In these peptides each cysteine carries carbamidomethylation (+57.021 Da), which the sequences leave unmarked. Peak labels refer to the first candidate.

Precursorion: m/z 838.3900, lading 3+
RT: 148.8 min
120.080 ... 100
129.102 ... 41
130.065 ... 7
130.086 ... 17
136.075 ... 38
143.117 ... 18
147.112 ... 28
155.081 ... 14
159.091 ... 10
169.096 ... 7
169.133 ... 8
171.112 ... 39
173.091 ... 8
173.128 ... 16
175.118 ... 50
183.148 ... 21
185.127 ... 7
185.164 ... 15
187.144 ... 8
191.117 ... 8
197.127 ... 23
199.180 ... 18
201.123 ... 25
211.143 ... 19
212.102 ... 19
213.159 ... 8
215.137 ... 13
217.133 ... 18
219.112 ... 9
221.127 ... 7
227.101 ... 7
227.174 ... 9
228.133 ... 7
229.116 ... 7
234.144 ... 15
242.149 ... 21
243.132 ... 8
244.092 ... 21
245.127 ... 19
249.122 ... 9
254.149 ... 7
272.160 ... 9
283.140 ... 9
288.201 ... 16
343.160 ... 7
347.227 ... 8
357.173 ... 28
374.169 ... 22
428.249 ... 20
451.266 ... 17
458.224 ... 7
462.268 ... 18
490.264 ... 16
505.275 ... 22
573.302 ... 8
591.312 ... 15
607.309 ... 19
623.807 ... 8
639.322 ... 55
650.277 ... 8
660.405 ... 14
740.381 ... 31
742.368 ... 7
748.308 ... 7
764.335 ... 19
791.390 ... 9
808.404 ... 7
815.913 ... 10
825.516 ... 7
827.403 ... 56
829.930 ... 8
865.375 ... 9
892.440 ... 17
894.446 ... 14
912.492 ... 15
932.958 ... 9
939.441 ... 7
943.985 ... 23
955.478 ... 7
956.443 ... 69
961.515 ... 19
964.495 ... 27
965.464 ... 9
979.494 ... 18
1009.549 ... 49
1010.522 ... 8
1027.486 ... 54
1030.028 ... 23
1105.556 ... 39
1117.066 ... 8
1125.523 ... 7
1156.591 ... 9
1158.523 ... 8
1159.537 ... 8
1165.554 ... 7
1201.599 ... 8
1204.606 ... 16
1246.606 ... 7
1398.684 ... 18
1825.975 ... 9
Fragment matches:
m/z 120.080: F immonium
m/z 136.075: Y immonium
m/z 175.118: y1
m/z 191.117: a2
m/z 219.112: b2
m/z 254.149: int TGI-18
m/z 272.160: int TGI
m/z 283.140: y4-17^2+
m/z 288.201: y2
m/z 374.169: int PFE
m/z 451.266: y3
m/z 462.268: a5
m/z 490.264: b5
m/z 573.302: b6-18
m/z 591.312: b6
m/z 639.322: y5
m/z 650.277: int PFEFE
m/z 740.381: y6
m/z 827.403: y7
m/z 956.443: y8
m/z 1027.486: y9
m/z 1158.523: y10
m/z 1159.537: y10 isotope
Peptide: FATGITPFEFENMAESTGMYLR isolated at M+1, 90%
Modified residues: none; Formula: C113H166N26O35S2; Calculated monoisotopic mass: 2511.1450 Da; Backbone bonds with an ion: 12 of 21; Order not shown by the fragments: F1-A2, T3-I5, P7-N12, G18-M19

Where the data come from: The sample analysed here came from Homo sapiens. Recorded for this sample: run type: fraction series; strain: HEK293; material: cells; dose: 1 mg peptide; fraction: 02. The proteins underwent trypsin digestion. Tandem mass spectra were obtained by HCD.